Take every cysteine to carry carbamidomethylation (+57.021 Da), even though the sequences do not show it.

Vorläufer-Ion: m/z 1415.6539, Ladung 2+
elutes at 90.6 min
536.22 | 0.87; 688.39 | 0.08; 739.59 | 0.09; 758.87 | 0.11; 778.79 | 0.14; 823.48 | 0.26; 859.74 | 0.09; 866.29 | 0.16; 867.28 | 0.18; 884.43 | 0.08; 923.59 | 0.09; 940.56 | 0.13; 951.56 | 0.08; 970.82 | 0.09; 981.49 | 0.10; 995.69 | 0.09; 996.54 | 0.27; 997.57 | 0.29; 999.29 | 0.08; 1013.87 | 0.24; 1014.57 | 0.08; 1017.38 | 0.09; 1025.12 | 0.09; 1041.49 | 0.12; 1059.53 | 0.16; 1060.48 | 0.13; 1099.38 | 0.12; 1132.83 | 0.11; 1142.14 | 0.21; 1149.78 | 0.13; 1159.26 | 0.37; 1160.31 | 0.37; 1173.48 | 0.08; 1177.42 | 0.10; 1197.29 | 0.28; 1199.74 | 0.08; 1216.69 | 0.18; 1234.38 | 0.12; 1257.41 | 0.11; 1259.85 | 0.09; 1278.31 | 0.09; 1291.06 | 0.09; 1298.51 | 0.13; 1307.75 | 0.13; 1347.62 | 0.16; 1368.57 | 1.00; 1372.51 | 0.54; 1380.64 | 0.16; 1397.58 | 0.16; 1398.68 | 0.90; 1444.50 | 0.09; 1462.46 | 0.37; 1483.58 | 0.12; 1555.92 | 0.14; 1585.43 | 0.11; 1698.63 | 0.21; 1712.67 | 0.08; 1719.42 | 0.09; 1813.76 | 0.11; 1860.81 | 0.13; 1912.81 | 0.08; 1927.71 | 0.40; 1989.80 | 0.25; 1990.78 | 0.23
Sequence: FSTLVQNLNDNTDPDDAFSTVPYEK, 0.90
Chemical formula: C124H184N30O46
Calculated monoisotopic mass: 2829.2981 Da
Taxon: Saccharomyces cerevisiae
Order not shown by the fragments: F1-S2, T3-V5, Q6-L8, N11-T12, P14-D16, S19-V21, P22-K25
Peak assignments: {"y4": 536.22, "y7": 823.48, "y9": 1041.49, "y12": 1368.57, "y13": 1483.58, "y15": 1698.63, "y16": 1813.76, "y17": 1927.71, "y20(2+)": 1142.14, "y23(2+)": 1298.51, "b9": 1017.38, "b12": 1347.62, "b13": 1462.46, "b17": 1860.81, "b9-H2O": 999.29, "b13-H2O": 1444.50, "b18-H2O": 1989.80}

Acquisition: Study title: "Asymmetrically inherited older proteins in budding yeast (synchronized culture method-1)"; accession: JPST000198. The sample derives from Saccharomyces cerevisiae. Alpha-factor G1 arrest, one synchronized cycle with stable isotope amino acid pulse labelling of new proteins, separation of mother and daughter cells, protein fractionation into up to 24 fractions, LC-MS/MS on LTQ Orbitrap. Conditions of this sample: material: daughter cells; treatment: alpha-factor synchronization; time: one cell cycle after G1 release; fraction: fraction 1. Digestion of the proteins employed trypsin. The mass spectrometer used for acquisition was LTQ Orbitrap. Fragments were measured at unit resolution, so match them within 0.5 m/z.